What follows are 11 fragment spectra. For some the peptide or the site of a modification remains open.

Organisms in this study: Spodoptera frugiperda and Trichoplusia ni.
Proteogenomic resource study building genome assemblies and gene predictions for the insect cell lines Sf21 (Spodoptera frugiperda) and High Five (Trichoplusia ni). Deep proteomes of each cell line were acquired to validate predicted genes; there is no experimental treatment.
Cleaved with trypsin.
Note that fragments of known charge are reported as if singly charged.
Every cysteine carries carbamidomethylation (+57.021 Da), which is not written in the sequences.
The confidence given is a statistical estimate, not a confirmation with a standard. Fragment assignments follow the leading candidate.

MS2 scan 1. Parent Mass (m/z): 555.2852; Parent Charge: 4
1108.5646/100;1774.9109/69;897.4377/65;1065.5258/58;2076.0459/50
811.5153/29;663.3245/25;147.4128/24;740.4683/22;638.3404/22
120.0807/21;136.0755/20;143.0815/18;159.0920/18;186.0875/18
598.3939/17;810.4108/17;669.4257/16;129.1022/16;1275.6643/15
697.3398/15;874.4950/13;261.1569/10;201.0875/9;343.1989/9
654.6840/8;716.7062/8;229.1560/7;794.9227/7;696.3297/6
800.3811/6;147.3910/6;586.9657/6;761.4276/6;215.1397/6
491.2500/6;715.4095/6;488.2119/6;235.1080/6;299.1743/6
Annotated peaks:
- b2, 143.08
- immonium W, 159.09
- int(AN), 186.09
- int(DSVW), 488.21
- y12^2+, 638.34
- y6, 663.32
- y15^2+, 794.92
- y7, 800.38
- y8, 897.44
- y10, 1065.53
- y12, 1275.66
- y16, 1774.91
- y19, 2076.05
Candidate sequences:
1. AADSVWANKPLPAPHAMANTR (prob. 90%)
Formula: C97H152N30O28S | Bond coverage: 8 of 20

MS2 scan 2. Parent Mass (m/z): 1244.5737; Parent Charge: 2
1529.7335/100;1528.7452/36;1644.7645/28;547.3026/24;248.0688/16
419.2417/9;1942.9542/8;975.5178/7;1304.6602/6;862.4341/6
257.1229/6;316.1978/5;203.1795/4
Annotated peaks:
- b2, 248.07
- int(AGQ), 257.12
- y3, 419.24
- y4, 547.30
- y13, 1528.75
Candidate sequences:
1. SCVEAGQLDPQEAELQADQPFR (prob. 60%)
2. other (prob. 40%)

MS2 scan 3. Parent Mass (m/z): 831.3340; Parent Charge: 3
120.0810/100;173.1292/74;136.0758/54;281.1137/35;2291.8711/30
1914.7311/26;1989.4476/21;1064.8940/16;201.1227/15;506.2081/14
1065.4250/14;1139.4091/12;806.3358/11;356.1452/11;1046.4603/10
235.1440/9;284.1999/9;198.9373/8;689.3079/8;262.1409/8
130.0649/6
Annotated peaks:
- immonium Y, 136.08
- a2, 173.13
- b2, 201.12
- y2, 262.14
- y4, 506.21
- y6, 806.34
- y17^2+, 1064.89
- y15, 1914.73
- y18, 2291.87
Candidate sequences:
1. SLYVDMRDDEDTMDNWDEDK (prob. 90%)
Formula: C102H150N26O43S2 | Bond coverage: 6 of 19

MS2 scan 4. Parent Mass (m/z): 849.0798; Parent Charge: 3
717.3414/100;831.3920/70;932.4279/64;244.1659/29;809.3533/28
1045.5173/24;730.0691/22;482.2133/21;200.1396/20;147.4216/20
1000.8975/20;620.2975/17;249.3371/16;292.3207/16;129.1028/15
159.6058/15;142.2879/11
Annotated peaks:
- y1-H2O, 129.10
- y6, 620.30
- y7, 717.34
- y8, 831.39
- y9, 932.43
- y10, 1045.52
Candidate sequences:
1. ETQANLDGKVTVEDLTNPEGASEK (prob. 60%)
2. other (prob. 40%)

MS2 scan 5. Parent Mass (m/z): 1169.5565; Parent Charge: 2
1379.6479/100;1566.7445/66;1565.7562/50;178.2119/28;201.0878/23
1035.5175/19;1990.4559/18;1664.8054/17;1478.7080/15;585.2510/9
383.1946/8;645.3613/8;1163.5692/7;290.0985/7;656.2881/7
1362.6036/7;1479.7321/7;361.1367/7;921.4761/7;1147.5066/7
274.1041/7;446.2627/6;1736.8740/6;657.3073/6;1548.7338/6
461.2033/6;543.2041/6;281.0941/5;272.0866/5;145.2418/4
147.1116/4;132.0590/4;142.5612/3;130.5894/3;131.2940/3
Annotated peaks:
- y1, 147.11
- b2, 201.09
- int(SSD-H2O), 272.09
- int(SDA), 274.10
- int(SSD), 290.10
- int(SSDA), 361.14
- b4-H2O, 383.19
- y4, 446.26
- b6-H2O, 585.25
- y6, 645.36
- b7-H2O, 656.29
- y8, 921.48
- y9, 1035.52
- y10, 1163.57
- y12-NH3, 1362.60
- y12, 1379.65
- y13, 1478.71
- y14-NH3, 1548.73
- y14, 1565.76
- y15, 1664.81
Candidate sequences:
1. EALSSDAVSVSEQNFEQADALK (prob. 99%)
Formula: C98H156N26O40 | Bond coverage: 11 of 21

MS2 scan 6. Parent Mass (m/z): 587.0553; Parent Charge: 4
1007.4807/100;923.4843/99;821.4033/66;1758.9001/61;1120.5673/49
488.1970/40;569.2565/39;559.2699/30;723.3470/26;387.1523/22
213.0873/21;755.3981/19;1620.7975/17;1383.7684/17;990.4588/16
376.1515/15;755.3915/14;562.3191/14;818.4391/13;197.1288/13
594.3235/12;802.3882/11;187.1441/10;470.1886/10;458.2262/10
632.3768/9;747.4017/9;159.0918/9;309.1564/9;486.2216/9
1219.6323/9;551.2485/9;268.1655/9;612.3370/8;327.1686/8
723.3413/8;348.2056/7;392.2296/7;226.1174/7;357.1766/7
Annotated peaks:
- immonium W, 159.09
- a2, 187.14
- b2-H2O, 197.13
- b3-H2O, 268.17
- int(PQT-H2O), 309.16
- int(PQT), 327.17
- y4, 562.32
- b6-H2O, 594.32
- b6, 612.34
- y14-NH3^2+, 802.39
- y7, 821.40
- y8-NH3, 990.46
- y8, 1007.48
- y9, 1120.57
- y10, 1219.63
- y14, 1620.80
Candidate sequences:
1. LTAPQTLADNTVIWGSDHHIR (prob. 85%)
2. other (prob. 15%)
Formula: C103H161N31O32 | Bond coverage: 7 of 20

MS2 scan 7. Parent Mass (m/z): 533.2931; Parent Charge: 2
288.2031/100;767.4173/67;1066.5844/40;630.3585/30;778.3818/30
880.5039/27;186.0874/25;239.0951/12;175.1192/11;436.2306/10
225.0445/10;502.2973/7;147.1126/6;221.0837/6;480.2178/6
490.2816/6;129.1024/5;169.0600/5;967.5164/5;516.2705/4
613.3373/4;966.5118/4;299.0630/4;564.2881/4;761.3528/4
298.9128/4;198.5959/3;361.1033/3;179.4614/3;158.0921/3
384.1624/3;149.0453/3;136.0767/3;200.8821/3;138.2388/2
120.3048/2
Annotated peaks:
- a2, 158.09
- b2-NH3, 169.06
- y1, 175.12
- b2, 186.09
- y2, 288.20
- b4, 436.23
- int(HQVD), 480.22
- y4, 502.30
- b5, 564.29
- y5-NH3, 613.34
- y5, 630.36
- b7-NH3, 761.35
- y6, 767.42
- b7, 778.38
- y7, 880.50
Candidate sequences:
1. GQLHQVDLR (prob. 99%)
Formula: C45H76N16O14 | Bond coverage: 6 of 8

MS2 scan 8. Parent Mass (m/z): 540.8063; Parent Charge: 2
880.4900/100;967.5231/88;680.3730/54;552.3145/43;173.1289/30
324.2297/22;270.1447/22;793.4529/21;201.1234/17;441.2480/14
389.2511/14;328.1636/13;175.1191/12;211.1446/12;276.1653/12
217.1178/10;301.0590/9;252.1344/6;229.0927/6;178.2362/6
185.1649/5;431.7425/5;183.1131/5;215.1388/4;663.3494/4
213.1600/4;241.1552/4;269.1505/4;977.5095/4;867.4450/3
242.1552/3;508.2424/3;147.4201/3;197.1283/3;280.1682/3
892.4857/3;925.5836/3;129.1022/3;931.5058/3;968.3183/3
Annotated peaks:
- a2, 173.13
- y1, 175.12
- b2-H2O, 183.11
- int(LT-H2O), 197.13
- b2, 201.12
- int(LT), 215.14
- b3-H2O, 270.14
- y2, 276.17
- y3, 389.25
- y7-H2O^2+, 431.74
- y4, 552.31
- y5-NH3, 663.35
- y5, 680.37
- y6, 793.45
- y7, 880.49
- y8, 967.52
Candidate sequences:
1. LSSLQYLTR (prob. 99%)
Formula: C48H81N13O15 | Bond coverage: 8 of 8

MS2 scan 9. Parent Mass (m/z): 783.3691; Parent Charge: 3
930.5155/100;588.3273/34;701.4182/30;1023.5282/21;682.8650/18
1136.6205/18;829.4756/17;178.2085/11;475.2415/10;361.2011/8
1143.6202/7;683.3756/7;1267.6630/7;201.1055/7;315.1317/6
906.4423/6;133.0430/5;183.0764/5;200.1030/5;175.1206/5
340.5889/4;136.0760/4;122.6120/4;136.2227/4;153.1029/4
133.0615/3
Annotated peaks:
- immonium C(cam), 133.04
- y1, 175.12
- b2-NH3, 183.08
- b2, 200.10
- b3, 315.13
- y2, 361.20
- y3, 475.24
- y4, 588.33
- y5, 701.42
- y6, 829.48
- y7, 930.52
- y9, 1143.62
Candidate sequences:
1. AQDSLDDQTACNVTQLLNWR (prob. 99%)
Formula: C97H154N30O36S | Bond coverage: 10 of 19

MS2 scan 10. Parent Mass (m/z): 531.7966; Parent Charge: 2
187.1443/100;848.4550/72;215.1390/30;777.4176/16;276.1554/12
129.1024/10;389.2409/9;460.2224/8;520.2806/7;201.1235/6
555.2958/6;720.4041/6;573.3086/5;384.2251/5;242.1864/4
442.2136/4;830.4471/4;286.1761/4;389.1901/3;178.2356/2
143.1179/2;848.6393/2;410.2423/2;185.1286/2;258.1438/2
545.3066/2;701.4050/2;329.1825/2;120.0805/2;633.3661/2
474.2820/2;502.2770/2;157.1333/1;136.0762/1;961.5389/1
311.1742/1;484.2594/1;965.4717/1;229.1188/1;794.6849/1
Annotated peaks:
- int(LA-CO), 157.13
- int(LA), 185.13
- a2, 187.14
- int(SI), 201.12
- b2, 215.14
- int(LK), 242.19
- y2-H2O, 258.14
- y2, 276.16
- b3, 286.18
- int(LAGS), 329.18
- y3, 389.24
- y4, 520.28
- y5, 633.37
- y7, 777.42
- y8-H2O, 830.45
- y8, 848.46
- y9, 961.54
Candidate sequences:
1. TLAGSIMLKE (prob. 99%)
Formula: C46H83N11O15S | Bond coverage: 7 of 9

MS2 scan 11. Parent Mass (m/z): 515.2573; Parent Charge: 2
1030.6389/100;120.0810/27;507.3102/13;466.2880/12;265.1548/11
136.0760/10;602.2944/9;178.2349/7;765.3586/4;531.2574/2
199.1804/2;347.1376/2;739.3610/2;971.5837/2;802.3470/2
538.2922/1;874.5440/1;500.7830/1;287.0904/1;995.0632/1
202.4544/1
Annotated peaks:
- immonium F, 120.08
- immonium Y, 136.08
- y2, 265.15
- b3, 347.14
- b5, 531.26
- b6, 602.29
- b7, 765.36
Candidate sequences:
1. M(+15.99)AQLAAYFV (prob. 99%)
Formula: C48H72N10O13S | Bond coverage: 4 of 8